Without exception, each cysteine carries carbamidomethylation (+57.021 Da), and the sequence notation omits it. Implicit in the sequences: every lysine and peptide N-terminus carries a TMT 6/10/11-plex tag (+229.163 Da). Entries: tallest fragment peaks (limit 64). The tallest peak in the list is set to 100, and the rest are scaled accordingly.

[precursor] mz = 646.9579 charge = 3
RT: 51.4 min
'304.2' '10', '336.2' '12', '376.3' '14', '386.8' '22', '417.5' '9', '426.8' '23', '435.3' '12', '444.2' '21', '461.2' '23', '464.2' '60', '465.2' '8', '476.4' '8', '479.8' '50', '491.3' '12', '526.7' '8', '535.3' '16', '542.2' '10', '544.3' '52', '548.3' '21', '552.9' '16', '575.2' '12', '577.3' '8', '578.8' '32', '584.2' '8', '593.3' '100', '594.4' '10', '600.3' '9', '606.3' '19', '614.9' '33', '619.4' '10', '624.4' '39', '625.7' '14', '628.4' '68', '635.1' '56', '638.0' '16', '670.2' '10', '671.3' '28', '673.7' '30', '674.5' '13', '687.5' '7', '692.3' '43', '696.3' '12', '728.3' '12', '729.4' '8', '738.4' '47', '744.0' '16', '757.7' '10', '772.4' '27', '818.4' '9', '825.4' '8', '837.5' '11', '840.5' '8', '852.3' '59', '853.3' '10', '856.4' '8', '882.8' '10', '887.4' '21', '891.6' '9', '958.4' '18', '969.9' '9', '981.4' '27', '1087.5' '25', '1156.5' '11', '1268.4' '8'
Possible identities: {"ACPLTDAECVECER": "high"}
PTMs: only the fixed ones
Molecular formula: C74[13C]4H128N21[15N]O29S3
Mass error: +1.8 ppm
Matched intensity: 63%
Cleavages seen: 11 of 13
Protein: Zinc finger protein 330 (ZNF330, Q9Y3S2)
Organism: Homo sapiens
Cleavage: one end was not made by the enzyme
Annotation:
'304.2' '10' = y2, '336.2' '12' = ?, '376.3' '14' = ?, '386.8' '22' = ?, '417.5' '9' = ?, '426.8' '23' = y6^2+, '435.3' '12' = ?, '444.2' '21' = ?, '461.2' '23' = b2, '464.2' '60' = y3, '465.2' '8' = y3 isotope, '476.4' '8' = ?, '479.8' '50' = b7^2+, '491.3' '12' = y7^2+, '526.7' '8' = y8^2+, '535.3' '16' = b8-18^2+, '542.2' '10' = ?, '544.3' '52' = b8^2+, '548.3' '21' = ?, '552.9' '16' = ?, '575.2' '12' = y4-18 or y9-18^2+, '577.3' '8' = ?, '578.8' '32' = ?, '584.2' '8' = y9^2+, '593.3' '100' = y4, '594.4' '10' = y4 isotope, '600.3' '9' = ?, '606.3' '19' = ?, '614.9' '33' = ?, '619.4' '10' = ?, '624.4' '39' = b9^2+, '625.7' '14' = ?, '628.4' '68' = ?, '635.1' '56' = y10^2+, '638.0' '16' = ?, '670.2' '10' = ?, '671.3' '28' = b4, '673.7' '30' = b10^2+, '674.5' '13' = ?, '687.5' '7' = ?, '692.3' '43' = y5, '696.3' '12' = ?, '728.3' '12' = ?, '729.4' '8' = ?, '738.4' '47' = b11^2+, '744.0' '16' = ?, '757.7' '10' = ?, '772.4' '27' = b5, '818.4' '9' = b12^2+, '825.4' '8' = ?, '837.5' '11' = ?, '840.5' '8' = ?, '852.3' '59' = y6, '853.3' '10' = y6 isotope, '856.4' '8' = ?, '882.8' '10' = b13^2+, '887.4' '21' = b6, '891.6' '9' = ?, '958.4' '18' = b7, '969.9' '9' = ?, '981.4' '27' = y7, '1087.5' '25' = b8, '1156.5' '11' = ?, '1268.4' '8' = y10

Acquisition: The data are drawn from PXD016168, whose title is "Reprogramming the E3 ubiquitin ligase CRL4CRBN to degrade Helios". This sample is of Homo sapiens origin. The sample: run type: fraction series; strain: Jurkat; material: cells; health: T-cell acute lymphoblastic leukemia cell line; time: 4 hours; tmt channels: vehicle (DMSO) x3, ALV1 1 µM, ALV2 1 µM; fraction: 2. The proteins were cleaved with trypsin. MS instrument: Orbitrap Fusion Lumos | fragmentation: CID. Fragments were measured at unit resolution, so match them within 0.5 m/z.